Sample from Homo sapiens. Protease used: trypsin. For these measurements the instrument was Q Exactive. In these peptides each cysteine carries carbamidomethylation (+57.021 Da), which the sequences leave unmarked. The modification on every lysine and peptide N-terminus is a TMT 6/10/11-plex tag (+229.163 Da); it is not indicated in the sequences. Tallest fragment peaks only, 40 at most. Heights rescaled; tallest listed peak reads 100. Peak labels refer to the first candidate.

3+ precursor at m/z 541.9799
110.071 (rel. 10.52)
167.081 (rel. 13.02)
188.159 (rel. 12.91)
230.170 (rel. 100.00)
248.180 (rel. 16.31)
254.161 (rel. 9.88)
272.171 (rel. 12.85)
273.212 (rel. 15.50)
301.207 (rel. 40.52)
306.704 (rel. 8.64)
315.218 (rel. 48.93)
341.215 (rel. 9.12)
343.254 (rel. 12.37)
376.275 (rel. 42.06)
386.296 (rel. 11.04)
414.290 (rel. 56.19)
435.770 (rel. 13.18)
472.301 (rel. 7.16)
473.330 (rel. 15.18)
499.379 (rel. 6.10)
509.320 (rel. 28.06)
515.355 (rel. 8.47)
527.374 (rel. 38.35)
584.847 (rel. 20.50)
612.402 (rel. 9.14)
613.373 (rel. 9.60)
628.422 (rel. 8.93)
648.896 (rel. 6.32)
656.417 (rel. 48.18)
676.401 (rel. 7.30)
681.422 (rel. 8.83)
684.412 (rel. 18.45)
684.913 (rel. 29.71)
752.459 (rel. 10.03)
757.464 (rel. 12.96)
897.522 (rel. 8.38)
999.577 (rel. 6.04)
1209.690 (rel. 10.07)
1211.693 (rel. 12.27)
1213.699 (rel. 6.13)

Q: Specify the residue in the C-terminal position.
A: Lysine, written K.

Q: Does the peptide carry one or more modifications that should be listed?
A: Reportable modification: yes; phosphorylation on S7.

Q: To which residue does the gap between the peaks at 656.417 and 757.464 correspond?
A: Observed difference: 101.047. Matching residue: threonine (T). Residue mass: 101.048.

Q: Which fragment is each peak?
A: whole tag 230.170, internal PR 254.161, a(1) 273.212, b(1) 301.207, y(3)-NH3++ 306.704, y(3)++ 315.218, y(1) 376.275, a(2) 386.296, b(2) 414.290, y(6)-H3PO4++ 435.770, a(3) 499.379, prec-H3PO4+++ 509.320, y(2)-NH3 515.355, b(3) 527.374, y(3)-NH3 612.402, y(9)-H3PO4++ 613.373, a(4) 628.422, b(4) 656.417, b(5) 757.464, b(7)-H3PO4 897.522, y(7)-H3PO4 999.577

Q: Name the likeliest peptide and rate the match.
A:
  ALLETAS[Phospho]PRK, 99%

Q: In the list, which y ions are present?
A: y1 and y3.

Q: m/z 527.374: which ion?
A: The peak at m/z 527.374 comes from b(3), that is, the first 3 residues (ALL), charge 1+.